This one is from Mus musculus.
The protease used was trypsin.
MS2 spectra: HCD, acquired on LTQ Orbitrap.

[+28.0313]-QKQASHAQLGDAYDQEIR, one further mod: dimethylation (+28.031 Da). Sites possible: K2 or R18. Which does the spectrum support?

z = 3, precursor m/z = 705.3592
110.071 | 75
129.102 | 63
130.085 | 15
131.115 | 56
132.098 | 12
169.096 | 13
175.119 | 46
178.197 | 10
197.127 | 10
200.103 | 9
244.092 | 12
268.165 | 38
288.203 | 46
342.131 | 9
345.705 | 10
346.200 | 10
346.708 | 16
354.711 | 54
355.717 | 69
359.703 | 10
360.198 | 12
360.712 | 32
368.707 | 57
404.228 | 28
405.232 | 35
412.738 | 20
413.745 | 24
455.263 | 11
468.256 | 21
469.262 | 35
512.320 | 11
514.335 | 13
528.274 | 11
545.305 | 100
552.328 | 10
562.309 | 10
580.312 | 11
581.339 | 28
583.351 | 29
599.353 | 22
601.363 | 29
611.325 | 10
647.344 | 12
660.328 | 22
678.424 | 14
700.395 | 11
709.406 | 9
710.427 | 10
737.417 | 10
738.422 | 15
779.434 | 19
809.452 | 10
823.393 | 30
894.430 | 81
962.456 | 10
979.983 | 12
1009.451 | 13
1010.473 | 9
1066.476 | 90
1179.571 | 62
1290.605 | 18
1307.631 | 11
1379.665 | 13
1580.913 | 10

Ion(s) y4 at 545.305, y7 at 894.430 and y9 at 1066.476: match for K2, no match for R18. Position of the modification: K2. Written out: [+28.0313]-QK[+28.0313]QASHAQLGDAYDQEIR.

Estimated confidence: 90%
Peak assignments:
y4: 545.305
y9: 1066.476
y7: 894.430
H immonium: 110.071
a1: 129.102
y10: 1179.571
b6++: 368.707
y2: 288.203
y1: 175.119
y6: 823.393
b7++: 404.228
b5-H2O: 581.339
y5: 660.328
b5: 599.353
b8++: 468.256
y11-NH3: 1290.605
y8: 1009.451
b6-NH3++: 360.198
DQ internal: 244.092
b4: 512.320
y11: 1307.631
y4-NH3: 528.274
b6-H2O++: 359.703
QA internal: 200.103